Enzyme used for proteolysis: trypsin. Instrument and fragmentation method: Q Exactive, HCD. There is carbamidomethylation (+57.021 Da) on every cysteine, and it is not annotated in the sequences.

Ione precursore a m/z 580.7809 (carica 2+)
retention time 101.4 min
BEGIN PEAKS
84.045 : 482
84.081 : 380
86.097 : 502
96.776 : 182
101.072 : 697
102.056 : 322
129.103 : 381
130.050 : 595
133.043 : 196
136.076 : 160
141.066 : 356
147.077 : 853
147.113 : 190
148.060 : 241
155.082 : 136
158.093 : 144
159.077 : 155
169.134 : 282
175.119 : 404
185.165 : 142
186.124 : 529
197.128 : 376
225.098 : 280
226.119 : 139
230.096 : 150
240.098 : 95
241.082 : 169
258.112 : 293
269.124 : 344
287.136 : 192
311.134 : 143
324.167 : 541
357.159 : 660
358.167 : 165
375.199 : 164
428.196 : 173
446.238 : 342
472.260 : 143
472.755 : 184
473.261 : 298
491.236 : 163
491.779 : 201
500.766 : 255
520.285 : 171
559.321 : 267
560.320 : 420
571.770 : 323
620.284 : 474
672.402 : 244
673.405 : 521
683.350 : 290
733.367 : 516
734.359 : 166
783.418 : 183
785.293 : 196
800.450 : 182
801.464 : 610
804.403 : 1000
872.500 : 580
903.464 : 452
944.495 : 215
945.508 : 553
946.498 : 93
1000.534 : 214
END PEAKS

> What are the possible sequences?
CPVAIEQGMR
Confidence: secure

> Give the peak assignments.
y7 (804.40), imm(Q) (101.07), b3 (357.16), y6 (733.37), imm(L/I) (86.10), imm(E-18) (84.05), y5 (620.28), y8 (903.46), y1 (175.12), precursor-18(2+) (571.77), imm(E) (102.06), y9(2+) (500.77), a1 (133.04), b4 (428.20), y4 (491.24), a2 (230.10), y1-17 (158.09)

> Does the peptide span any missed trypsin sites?
None present.

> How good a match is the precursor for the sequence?
The error is -0.5 ppm relative to the theoretical m/z of 580.7812.

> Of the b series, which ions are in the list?
b3 and b4.